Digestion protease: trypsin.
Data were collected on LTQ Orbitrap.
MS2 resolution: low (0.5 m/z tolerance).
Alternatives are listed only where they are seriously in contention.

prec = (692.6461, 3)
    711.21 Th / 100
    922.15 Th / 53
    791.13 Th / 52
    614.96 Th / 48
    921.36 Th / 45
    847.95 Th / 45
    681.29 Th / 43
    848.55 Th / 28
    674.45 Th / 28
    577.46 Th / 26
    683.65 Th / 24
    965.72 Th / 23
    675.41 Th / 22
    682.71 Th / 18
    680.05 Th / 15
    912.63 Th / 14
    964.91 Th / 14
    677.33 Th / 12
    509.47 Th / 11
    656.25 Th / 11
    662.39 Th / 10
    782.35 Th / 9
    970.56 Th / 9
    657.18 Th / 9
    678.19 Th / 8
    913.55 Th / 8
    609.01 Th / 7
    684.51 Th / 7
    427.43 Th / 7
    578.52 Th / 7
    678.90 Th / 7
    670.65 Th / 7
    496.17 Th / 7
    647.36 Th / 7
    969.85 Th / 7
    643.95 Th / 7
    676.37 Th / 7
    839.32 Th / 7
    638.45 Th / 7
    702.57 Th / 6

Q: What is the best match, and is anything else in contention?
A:
#1 FSFNC[Carbamidomethyl]PNQIDNDDPHKK	very strong

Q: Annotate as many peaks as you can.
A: [(427.43, "y7++"), (496.17, "b4"), (509.47, "y4"), (614.96, "y15+++"), (656.25, "b5"), (662.39, "y11++"), (711.21, "y12++"), (791.13, "y13++"), (847.95, "y14++"), (912.63, "y15-H2O++"), (921.36, "y15++"), (964.91, "y16++"), (965.72, "b16++")]